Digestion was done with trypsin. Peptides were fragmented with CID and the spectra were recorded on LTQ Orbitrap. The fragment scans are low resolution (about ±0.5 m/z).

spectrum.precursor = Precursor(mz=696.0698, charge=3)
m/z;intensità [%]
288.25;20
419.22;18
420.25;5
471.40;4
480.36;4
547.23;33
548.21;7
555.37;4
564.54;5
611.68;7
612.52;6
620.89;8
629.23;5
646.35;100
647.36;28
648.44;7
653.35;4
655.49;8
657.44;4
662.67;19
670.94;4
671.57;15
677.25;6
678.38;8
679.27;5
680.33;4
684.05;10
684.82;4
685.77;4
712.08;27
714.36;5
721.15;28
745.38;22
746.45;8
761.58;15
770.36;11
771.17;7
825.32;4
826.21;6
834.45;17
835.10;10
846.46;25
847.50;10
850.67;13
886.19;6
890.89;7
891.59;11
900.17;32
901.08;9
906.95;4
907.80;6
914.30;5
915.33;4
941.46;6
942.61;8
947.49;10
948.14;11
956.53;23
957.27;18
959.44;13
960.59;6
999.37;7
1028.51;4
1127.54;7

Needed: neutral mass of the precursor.
Result 2085.188 Da; calc: (m/z − 1.00728) × 3.

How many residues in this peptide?
19 residues long.

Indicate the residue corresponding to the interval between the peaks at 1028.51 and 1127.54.
That is a gap of 99.03, so it matches valine (V) (residue mass 99.07).

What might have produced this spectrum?
LKEGVTATDLVLTVVQMLR (prob. 0.99)

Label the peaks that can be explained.
m/z 288.25: y2
m/z 419.22: y3
m/z 420.25: y3 13C
m/z 480.36: y8++
m/z 547.23: y4
m/z 548.21: y4 13C
m/z 564.54: b11++
m/z 620.89: b12++
m/z 646.35: y5
m/z 647.36: y5 13C
m/z 671.57: b13++
m/z 712.08: b14-H2O++
m/z 721.15: b14++ or y13-H2O++
m/z 745.38: y6
m/z 746.45: y6 13C
m/z 761.58: b15-H2O++
m/z 770.36: b15++
m/z 834.45: b16++
m/z 846.46: y7
m/z 847.50: y7 13C
m/z 900.17: b17++
m/z 941.46: y8-H2O
m/z 942.61: y8-NH3
m/z 947.49: b18-H2O++
m/z 956.53: b18++
m/z 959.44: y8
m/z 960.59: y8 13C
m/z 1028.51: b10
m/z 1127.54: b11

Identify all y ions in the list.
y2, y3, y4, y5, y6, y7 and y8.

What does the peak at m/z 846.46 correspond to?
Peak m/z 846.46 -> y7: the last 7 residues (TVVQMLR), charge 1+.

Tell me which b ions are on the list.
b10, b11, b12, b13, b15, b16, b17 and b18.